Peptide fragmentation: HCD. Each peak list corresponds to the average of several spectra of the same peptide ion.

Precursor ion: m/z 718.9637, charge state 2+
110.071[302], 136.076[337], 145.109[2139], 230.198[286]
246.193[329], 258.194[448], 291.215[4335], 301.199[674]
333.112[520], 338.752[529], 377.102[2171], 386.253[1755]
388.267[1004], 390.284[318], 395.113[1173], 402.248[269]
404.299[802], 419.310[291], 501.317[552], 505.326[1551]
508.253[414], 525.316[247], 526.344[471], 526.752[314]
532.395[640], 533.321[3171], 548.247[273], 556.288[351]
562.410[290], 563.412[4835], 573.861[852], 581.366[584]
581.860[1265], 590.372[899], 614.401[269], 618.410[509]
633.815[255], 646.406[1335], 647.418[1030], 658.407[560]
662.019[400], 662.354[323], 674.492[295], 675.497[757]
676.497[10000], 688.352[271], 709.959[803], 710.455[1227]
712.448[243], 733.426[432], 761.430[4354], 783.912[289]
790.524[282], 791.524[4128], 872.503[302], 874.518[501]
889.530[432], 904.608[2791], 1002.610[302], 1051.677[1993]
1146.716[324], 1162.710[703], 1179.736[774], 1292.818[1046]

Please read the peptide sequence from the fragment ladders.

Given a precursor m/z of 718.9637 and a charge of 2+, the neutral mass equals 1435.913 Da.

y series read C-terminus first; origin at water plus a proton (19.018):
y1 291.215: +272.197 = K(+144.10)
y2 563.412: +272.197 = K(+144.10)
y3 676.497: +113.085 = L/I
y4 791.524: +115.027 = D
y5 904.608: +113.084 = L/I
y6 1051.677: +147.069 = F
y7 1179.736: +128.059 = Q
Whole peptide (MH+) minus the last y ion: 257.18 = L/I with the terminal +144.10

Beginning at a proton (1.007), read the b ions from the N-terminus:
b1 258.194: +257.187 = L/I with the terminal +144.10
b2 386.253: +128.059 = Q
b3 533.321: +147.068 = F
b4 646.406: +113.085 = L/I
b5 761.430: +115.024 = D
b6 874.518: +113.088 = L/I
b7 1146.716: +272.198 = K(+144.10)
Between the last b ion and the whole peptide (MH+ - H2O): 272.19 = K(+144.10)

The matching sequence is [+144.1021]-IQFLDLK[+144.1021]K[+144.1021], which has a calculated mass of 1435.913 Da. Caveat: nothing in these steps tells L from I.

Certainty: high, 99%
Annotated peaks: tag ion = 145.11, a1 = 230.20, b1 = 258.19, y1 = 291.22, b2 = 386.25, internal DLK[+144.1021] = 501.32, a3 = 505.33, y6++ = 526.34, b3 = 533.32, y2 = 563.41, b7++ = 573.86, y7-H2O++ = 581.37, y7-NH3++ = 581.86, y7++ = 590.37, internal LDLK[+144.1021] = 614.40, a4 = 618.41, b4 = 646.41, b4 iso1 = 647.42, y3 = 676.50, p-H2O++ = 709.96, p-NH3++ = 710.46, b5 = 761.43, y4 = 791.52, b6 = 874.52, y5 = 904.61, y6 = 1051.68, b7 = 1146.72, y7-NH3 = 1162.71, y7 = 1179.74